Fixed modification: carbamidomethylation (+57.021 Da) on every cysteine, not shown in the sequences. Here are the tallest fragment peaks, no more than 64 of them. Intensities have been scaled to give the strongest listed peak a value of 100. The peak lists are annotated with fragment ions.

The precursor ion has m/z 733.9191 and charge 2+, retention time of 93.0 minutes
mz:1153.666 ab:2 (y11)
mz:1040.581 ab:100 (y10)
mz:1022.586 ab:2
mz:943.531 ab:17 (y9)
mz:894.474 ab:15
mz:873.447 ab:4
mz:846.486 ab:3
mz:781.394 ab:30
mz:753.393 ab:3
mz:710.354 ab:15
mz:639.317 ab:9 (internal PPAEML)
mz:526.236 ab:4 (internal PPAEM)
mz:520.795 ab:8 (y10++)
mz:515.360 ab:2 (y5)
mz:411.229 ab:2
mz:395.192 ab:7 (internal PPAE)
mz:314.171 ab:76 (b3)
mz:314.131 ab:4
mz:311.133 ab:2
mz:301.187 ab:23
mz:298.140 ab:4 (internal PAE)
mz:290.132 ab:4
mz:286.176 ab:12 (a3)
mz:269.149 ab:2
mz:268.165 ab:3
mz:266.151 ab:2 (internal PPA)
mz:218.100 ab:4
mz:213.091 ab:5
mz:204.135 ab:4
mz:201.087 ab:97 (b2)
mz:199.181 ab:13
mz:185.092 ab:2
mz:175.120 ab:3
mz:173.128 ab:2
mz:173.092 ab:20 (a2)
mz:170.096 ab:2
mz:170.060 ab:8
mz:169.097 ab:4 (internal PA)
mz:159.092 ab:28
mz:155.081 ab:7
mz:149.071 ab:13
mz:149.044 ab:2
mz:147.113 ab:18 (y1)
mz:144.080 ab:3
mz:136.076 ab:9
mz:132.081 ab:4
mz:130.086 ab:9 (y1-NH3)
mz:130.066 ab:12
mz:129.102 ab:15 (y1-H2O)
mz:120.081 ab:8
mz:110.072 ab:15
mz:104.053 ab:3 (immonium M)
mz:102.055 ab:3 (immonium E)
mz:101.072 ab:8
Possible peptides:
* AEIIPPAEMLAAIK: 0.75
* AEIIPPAEMLAALK: 0.25
Mass alone cannot separate the I and L versions.
Observed mass: 1465.824 Da

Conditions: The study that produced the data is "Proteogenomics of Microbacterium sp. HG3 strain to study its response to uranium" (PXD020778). The analysed material came from Microbacterium sp. Experimental condition: strain: HG3. Protease: trypsin. Analysis was carried out on Q Exactive HF.